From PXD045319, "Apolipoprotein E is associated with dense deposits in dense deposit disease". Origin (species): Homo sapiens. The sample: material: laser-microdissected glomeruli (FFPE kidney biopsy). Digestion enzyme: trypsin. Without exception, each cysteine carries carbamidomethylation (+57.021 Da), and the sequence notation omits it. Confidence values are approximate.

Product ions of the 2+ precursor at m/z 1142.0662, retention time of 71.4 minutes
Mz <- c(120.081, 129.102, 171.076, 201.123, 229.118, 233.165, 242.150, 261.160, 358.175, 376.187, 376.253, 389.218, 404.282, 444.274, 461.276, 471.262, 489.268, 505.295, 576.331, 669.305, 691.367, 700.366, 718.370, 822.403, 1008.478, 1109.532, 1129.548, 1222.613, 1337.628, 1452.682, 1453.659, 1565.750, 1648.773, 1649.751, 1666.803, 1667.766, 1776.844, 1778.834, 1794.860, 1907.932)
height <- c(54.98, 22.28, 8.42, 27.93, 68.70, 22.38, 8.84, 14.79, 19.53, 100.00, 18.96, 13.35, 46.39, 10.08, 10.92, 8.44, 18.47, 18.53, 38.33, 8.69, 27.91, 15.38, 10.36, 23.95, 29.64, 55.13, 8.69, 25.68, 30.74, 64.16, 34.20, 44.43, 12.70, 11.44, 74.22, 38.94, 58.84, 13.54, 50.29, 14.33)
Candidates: {"EVFIQTLDDLTWMDAETKK": "99%"}
Mass error: +1.7 ppm
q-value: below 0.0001
Source protein: Neprilysin (MME, P08473)
Protein positions: 449-467
Species: Homo sapiens
Neutral mass: 2282.118 Da
Order not shown by the fragments: E1-V2, T17-K19
Annotation:
imm F 120.081
y1-H2O 129.102
a2 201.123
b2 229.118
internal FI-CO 233.165
internal IQ 242.150
internal FI 261.160
b3-H2O 358.175
b3 376.187
y3 376.253
internal FIQ 389.218
a4 461.276
b4-H2O 471.262
b4 489.268
y4 505.295
y5 576.331
y6 691.367
b6-H2O 700.366
b6 718.370
y7 822.403
y8 1008.478
y9 1109.532
y10 1222.613
y11 1337.628
y12 1452.682
y13 1565.750
y14-H2O 1648.773
y14-NH3 1649.751
y14 1666.803
y15-H2O 1776.844
b15 1778.834
y15 1794.860
y16 1907.932